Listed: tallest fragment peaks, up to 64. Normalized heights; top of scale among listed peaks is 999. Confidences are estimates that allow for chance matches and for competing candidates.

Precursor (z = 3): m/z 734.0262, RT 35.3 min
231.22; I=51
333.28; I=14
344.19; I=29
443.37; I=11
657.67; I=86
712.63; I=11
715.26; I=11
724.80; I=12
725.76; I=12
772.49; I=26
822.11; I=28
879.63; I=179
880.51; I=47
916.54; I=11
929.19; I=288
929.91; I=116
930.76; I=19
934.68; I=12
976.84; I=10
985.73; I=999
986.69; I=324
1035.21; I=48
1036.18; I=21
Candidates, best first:
  MVIVDVDHPEIEEFVDWK [strong]
Elemental formula: C101H150N22O31S
Precursor mass error: +0.4 ppm
Bonds covered: 6 of 17
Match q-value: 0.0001
Fragment annotation:
333.28	y2
822.11	y13²⁺
879.63	y14²⁺
929.19	y15²⁺
985.73	y16²⁺
657.67	y16³⁺
1035.21	y17²⁺
231.22	b2
344.19	b3
443.37	b4

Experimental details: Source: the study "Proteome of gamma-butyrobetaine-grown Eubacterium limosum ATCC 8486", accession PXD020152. Derived from Eubacterium limosum. Proteome of Eubacterium limosum grown on gamma-butyrobetaine to identify enzymes for its demethylation. Four biological replicate cultures were analyzed; comparison to lactate-grown cells comes from earlier datasets. Recorded for this sample: strain: ATCC 8486; genome: CP019962.1; material: cells; treatment: gamma-butyrobetaine as growth substrate; dose: 50 mM; medium: defined anaerobic low salt medium. The sample was digested using trypsin. The instrument was Orbitrap Fusion. Fragment masses are of low resolution, good to about 0.5 m/z.